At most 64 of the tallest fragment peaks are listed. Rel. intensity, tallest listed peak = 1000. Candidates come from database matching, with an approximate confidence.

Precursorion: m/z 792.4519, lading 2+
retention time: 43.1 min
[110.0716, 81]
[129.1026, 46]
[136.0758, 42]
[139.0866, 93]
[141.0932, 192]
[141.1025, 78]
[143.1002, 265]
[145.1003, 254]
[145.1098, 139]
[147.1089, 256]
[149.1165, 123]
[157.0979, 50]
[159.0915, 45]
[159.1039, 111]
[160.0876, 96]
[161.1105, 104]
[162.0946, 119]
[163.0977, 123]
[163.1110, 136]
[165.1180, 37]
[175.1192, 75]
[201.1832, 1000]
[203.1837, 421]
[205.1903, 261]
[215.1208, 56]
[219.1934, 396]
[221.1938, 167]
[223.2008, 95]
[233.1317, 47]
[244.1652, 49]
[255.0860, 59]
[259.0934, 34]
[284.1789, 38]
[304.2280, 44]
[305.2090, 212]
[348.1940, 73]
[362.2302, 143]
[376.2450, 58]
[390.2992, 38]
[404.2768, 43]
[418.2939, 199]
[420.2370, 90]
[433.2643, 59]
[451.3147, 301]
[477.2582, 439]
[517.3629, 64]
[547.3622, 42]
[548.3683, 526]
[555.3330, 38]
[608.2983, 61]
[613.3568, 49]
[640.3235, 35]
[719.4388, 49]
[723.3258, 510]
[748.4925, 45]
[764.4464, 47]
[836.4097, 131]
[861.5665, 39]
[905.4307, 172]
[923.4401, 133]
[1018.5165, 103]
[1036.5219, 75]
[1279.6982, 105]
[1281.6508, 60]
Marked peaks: 451.3147 y1; 548.3683 y2; 861.5665 y5; 362.2302 b1; 477.2582 b2; 608.2983 b3; 723.3258 b4; 836.4097 b5; 923.4401 b6; 1036.5219 b7; 905.4307 b6-H2O; 1018.5165 b7-H2O; 305.2090 cleaved tag
Proposed sequence: (+304.21)-GDMDISLPK(+304.21)
Probability: 99%
Mods: an iTRAQ 8-plex tag on the N-terminus and an iTRAQ 8-plex tag on K9
Molecular formula: C55[13C]14H118N16[15N]2O21S
Monoisotopic mass: 1582.8850 Da
Error: +2.7 ppm
Bonds covered: 8 of 8
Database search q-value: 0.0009
Source protein: Neuroblast differentiation-associated protein AHNAK (AHNAK, Q09666)
Residues: 4609-4617
Organism: Homo sapiens

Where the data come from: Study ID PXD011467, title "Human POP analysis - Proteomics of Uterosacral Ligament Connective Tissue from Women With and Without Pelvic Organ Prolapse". In terms of species, the sample is from Homo sapiens. Conditions of this sample: material: uterosacral ligament connective tissue. The protease used was trypsin. The mass spectrometer was Q Exactive.